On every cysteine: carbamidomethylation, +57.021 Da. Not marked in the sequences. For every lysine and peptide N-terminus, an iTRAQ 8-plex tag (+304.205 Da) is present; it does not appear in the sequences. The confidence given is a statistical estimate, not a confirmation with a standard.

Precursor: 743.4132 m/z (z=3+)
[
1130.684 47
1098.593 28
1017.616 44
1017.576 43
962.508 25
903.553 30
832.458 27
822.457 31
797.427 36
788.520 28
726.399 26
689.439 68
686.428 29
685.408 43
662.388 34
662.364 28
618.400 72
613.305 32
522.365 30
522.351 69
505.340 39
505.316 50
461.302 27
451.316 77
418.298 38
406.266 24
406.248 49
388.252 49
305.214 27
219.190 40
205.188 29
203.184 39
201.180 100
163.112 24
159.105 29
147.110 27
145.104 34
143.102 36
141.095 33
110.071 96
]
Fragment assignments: 451.316 (y1 +K); 522.351 (y2 +A); 685.408 (y3 +Y); 1098.593 (y6 +FEH); 406.266 (b1 +T); 689.439 (b4 +VIA); 788.520 (b5 +V); 903.553 (b6 +D); 1017.576 (b8 +GG); 1130.684 (b9 +L); 797.427 (y12-NH3++); 110.071 (immonium H); 305.214 (intact tag)
Proposed sequence: TVIAVDGGLFEHYAK
Chance of being right: 99%
Intensity explained: 38%; Bonds covered: 9 of 14; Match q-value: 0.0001; Protein match: Phosphotransferase (Ahy_B05g074721, A0A444YZK1); Location: 432-446; Protein's organism: Arachis hypogaea; Precursor neutral mass: 2227.218 Da; Order not shown by the fragments: V2-A4, F10-H12

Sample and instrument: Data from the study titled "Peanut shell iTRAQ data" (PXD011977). The sample was sourced from Arachis hypogaea. The sample: run type: fraction series; material: shell; extract: high-pH reversed-phase peptide fraction; itraq channels: mixed treatment conditions. The enzyme used for digestion was trypsin. Acquired on TripleTOF 5600.